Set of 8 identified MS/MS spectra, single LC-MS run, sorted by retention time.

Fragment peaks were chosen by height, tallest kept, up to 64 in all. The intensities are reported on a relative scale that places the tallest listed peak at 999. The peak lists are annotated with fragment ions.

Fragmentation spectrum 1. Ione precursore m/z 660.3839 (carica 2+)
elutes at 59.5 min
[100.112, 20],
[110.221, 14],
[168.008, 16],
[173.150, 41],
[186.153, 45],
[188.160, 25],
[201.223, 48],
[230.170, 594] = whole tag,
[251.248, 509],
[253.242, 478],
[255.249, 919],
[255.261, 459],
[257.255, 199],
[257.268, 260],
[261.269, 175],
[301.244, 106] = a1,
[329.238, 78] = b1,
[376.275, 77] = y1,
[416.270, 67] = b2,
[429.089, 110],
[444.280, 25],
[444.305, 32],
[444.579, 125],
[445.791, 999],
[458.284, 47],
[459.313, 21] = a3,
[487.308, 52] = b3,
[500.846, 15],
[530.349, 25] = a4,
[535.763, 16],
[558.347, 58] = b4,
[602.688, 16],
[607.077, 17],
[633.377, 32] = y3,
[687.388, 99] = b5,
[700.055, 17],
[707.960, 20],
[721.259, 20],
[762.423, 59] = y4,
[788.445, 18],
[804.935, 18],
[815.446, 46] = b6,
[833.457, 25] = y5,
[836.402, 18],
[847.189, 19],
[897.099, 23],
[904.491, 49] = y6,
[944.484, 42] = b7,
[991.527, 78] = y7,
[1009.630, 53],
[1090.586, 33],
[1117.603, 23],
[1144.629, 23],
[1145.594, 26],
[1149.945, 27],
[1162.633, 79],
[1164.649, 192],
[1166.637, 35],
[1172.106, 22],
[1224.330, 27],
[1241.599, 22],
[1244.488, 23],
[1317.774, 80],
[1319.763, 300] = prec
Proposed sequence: [+229.1629]-VSAAEQEK[+229.1629] (90%)
Mass error: +2.6 ppm
Measured neutral mass: 1318.753 Da

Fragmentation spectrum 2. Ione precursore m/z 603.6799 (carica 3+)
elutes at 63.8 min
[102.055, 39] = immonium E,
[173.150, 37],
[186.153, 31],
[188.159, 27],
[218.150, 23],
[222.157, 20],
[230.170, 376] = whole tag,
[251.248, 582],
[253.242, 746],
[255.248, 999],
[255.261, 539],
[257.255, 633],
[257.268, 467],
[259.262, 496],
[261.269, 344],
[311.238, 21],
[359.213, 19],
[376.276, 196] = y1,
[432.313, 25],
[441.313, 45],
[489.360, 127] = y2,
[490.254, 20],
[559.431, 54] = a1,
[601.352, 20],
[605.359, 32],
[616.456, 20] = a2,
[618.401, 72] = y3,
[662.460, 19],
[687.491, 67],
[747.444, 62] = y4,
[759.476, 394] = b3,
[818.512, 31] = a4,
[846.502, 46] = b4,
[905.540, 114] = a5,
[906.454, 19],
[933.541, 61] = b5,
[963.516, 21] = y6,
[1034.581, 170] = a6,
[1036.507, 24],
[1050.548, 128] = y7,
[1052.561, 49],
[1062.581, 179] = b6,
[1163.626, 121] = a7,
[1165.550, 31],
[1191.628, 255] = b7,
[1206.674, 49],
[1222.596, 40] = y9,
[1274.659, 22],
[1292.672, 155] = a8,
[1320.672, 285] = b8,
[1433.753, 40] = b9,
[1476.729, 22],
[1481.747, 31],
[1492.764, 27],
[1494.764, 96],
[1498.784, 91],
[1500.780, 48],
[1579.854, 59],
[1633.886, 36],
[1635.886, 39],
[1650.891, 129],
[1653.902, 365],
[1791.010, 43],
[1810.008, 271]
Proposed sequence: [+229.1629]-K[+229.1629]GDSSEEELK[+229.1629] (99%)
Mass error: +2.4 ppm
Measured neutral mass: 1808.018 Da

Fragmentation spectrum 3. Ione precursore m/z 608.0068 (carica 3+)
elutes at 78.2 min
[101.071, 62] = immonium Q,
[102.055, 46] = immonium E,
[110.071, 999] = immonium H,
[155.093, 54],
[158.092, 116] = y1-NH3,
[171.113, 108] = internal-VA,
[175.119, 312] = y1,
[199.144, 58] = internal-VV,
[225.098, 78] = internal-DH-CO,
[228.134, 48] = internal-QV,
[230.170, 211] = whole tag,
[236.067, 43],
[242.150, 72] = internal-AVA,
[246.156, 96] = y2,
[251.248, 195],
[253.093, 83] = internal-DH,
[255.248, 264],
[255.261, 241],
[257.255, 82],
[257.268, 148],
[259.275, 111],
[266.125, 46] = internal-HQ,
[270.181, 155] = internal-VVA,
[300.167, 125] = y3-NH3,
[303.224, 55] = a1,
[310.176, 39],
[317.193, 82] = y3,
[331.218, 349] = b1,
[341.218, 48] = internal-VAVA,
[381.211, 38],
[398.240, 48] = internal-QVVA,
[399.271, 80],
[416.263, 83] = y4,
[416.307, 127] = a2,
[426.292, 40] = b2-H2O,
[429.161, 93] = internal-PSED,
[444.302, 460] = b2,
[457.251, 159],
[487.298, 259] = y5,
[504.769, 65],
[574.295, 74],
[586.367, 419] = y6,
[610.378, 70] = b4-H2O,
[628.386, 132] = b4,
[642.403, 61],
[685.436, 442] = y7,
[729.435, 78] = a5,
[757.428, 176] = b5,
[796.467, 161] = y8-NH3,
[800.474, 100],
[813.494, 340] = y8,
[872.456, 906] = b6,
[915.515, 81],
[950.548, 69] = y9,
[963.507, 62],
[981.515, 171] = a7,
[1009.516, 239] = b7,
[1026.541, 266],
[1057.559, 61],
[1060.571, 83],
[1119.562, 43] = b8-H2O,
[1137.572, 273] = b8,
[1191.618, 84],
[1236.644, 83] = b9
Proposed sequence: [+229.1629]-TLPSEDHQVVAVAAR (99%)
Mass error: +2.1 ppm
Measured neutral mass: 1820.999 Da

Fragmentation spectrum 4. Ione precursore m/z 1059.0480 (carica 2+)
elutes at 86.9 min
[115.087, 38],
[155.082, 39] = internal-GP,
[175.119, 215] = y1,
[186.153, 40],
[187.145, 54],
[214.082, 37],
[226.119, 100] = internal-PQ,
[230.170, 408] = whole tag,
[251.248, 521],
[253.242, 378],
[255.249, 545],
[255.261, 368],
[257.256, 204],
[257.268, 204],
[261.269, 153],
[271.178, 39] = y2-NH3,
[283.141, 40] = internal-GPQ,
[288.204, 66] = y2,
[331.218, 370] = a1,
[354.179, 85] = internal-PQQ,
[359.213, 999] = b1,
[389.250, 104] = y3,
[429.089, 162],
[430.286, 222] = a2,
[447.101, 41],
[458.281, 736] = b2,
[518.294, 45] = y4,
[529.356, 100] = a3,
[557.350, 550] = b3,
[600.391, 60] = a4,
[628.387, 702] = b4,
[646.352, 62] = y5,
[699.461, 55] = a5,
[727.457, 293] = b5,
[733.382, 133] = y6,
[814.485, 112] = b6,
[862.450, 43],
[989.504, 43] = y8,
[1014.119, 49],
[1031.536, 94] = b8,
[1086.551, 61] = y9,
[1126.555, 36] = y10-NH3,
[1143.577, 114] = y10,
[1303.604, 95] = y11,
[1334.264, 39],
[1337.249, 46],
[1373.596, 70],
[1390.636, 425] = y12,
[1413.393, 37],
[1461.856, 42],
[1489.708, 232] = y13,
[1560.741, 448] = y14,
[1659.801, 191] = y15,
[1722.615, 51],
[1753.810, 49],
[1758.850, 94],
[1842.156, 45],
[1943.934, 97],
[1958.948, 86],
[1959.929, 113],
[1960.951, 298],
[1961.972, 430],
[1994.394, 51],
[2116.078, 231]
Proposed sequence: [+229.1629]-EVVAVSC[+57.0215]GPQQSQETIR (99%)
Mass error: +1.4 ppm
Measured neutral mass: 2116.081 Da

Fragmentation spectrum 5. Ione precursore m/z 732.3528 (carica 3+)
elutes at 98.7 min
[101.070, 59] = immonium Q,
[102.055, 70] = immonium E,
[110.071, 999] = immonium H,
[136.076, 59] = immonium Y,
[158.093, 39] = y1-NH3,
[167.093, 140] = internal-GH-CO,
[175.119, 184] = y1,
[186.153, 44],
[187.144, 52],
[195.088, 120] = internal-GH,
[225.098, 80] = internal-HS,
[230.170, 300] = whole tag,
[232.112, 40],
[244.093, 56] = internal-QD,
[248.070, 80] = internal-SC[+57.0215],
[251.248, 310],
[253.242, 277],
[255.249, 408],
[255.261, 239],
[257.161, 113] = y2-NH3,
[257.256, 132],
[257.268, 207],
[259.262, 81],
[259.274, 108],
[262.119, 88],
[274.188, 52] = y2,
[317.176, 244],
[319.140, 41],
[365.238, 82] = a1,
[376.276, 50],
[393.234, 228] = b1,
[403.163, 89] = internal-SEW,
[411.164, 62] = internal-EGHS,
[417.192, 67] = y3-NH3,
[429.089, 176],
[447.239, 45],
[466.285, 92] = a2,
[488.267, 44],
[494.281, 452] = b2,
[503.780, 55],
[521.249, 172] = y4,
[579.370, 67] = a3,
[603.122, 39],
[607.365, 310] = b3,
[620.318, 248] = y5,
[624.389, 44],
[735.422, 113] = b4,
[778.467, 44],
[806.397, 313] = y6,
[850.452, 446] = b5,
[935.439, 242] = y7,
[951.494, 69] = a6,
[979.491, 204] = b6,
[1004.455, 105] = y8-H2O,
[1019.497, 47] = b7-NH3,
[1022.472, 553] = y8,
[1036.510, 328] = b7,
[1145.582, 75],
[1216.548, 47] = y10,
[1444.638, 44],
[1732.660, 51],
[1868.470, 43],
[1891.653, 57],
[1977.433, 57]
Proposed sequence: [+229.1629]-YTIQDEGHSEWVSC[+57.0215]VR (99%)
Mass error: +2.3 ppm
Measured neutral mass: 2194.037 Da

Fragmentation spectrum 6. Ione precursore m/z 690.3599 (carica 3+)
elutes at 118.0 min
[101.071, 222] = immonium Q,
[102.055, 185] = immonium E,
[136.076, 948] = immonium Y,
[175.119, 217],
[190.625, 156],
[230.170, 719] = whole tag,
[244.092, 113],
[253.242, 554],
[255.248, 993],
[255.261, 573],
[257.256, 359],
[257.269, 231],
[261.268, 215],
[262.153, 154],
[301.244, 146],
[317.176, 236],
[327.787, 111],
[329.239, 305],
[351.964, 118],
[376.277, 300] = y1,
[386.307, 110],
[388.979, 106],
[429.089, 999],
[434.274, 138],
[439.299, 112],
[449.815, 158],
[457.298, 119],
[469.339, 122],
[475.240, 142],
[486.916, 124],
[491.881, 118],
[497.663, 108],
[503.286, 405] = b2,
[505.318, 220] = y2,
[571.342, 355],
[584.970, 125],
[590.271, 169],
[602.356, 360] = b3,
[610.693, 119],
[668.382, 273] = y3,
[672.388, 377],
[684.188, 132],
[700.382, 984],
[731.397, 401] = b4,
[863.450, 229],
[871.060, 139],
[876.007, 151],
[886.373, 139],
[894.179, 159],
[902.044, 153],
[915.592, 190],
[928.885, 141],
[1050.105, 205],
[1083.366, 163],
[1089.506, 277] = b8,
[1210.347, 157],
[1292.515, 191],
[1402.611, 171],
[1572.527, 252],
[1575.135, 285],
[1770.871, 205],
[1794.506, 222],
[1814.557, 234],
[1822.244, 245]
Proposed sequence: [+229.1629]-LC[+57.0215]VEEDGGAQLYEK[+229.1629] (99%)
Mass error: +1.3 ppm
Measured neutral mass: 2068.058 Da

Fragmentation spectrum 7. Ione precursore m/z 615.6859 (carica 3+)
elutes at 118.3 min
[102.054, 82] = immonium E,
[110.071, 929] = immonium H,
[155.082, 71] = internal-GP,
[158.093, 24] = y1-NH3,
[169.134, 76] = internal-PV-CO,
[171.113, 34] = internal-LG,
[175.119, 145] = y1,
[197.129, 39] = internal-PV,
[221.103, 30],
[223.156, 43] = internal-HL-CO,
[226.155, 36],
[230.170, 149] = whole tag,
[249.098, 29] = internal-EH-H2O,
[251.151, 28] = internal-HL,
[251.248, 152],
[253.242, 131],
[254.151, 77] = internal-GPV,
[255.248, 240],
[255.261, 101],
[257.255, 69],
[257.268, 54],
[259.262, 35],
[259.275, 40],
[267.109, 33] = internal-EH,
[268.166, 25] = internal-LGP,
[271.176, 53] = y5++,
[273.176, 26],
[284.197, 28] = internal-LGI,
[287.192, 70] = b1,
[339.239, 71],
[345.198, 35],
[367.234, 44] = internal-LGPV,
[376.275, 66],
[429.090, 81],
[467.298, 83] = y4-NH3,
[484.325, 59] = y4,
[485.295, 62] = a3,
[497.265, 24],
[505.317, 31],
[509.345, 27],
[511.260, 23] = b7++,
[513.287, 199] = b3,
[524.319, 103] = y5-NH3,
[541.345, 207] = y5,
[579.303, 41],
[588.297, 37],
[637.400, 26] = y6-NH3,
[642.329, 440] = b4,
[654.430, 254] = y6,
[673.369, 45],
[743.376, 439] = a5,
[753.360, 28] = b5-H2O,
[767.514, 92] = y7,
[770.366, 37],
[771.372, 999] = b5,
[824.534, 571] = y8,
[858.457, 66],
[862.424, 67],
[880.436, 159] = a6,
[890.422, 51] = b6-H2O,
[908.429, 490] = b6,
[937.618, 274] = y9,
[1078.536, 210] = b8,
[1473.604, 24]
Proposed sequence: [+229.1629]-GPEEEHLGILGPVLR (99%)
Mass error: -0.0 ppm
Measured neutral mass: 1844.036 Da

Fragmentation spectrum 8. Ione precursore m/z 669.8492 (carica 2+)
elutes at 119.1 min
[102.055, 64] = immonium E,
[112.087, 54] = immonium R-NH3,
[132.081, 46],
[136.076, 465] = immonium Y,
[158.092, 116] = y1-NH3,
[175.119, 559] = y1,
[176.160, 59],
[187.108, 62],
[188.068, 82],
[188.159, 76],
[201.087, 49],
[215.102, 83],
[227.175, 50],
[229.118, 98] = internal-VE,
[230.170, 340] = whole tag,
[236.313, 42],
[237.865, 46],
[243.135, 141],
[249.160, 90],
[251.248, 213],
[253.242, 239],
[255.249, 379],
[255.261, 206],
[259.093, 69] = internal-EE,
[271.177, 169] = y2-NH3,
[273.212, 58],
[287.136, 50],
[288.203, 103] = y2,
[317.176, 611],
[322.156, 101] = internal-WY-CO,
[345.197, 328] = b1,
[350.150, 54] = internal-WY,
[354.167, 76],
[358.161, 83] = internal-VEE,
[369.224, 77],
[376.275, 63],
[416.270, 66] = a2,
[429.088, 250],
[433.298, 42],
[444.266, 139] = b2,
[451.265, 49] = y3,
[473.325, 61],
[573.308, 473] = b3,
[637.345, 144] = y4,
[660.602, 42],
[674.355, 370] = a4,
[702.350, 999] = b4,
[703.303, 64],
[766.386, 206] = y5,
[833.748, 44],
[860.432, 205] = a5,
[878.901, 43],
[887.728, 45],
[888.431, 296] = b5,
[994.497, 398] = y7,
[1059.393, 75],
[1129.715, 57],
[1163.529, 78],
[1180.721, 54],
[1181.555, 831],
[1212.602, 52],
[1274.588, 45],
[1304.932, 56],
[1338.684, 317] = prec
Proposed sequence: [+229.1629]-DVEEWYIR (99%)
Mass error: +1.5 ppm
Measured neutral mass: 1337.684 Da

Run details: Taxon: Cyprinodon variegatus. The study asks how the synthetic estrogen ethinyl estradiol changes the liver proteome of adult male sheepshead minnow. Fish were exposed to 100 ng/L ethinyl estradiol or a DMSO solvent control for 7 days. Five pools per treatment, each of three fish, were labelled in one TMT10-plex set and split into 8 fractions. Sample details: run type: fraction series; material: liver; sex: male; TMT mix: 5 ethinyl estradiol 100 ng/L pools and 5 solvent control (DMSO) pools; time: 7 days exposure. Digestion of the proteins employed trypsin. Which instrument? LTQ Orbitrap Elite.